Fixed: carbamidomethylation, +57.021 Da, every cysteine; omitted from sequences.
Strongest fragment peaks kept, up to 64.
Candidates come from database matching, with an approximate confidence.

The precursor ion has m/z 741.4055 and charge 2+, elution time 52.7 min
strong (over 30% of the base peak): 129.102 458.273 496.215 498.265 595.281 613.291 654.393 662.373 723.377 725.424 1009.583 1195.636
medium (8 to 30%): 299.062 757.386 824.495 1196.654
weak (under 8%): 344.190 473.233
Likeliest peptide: SAKGEGQVAPVPVSR - 99%
Calculated monoisotopic mass: 1480.7998 Da
Explained intensity: 42%
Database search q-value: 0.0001
Species: Pseudomonas putida
Residues the ladder does not order: S1-A2, G6-Q7, P10-V11, P12-R15
Fragment matches: 458.273 = y(4), 654.393 = y(6), 725.424 = y(7), 824.495 = y(8), 1009.583 = y(10), 1195.636 = y(12), 662.373 = y(13)(2+), 344.190 = b(4), 473.233 = b(5), 757.386 = b(8)

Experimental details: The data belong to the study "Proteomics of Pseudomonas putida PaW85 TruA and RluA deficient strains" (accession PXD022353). Sample origin: Pseudomonas putida KT2440. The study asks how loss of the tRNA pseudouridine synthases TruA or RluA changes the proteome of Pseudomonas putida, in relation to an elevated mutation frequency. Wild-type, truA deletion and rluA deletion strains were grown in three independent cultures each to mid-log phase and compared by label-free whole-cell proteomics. Proteins were subjected to digestion with trypsin. Spectra were acquired on LTQ Orbitrap XL.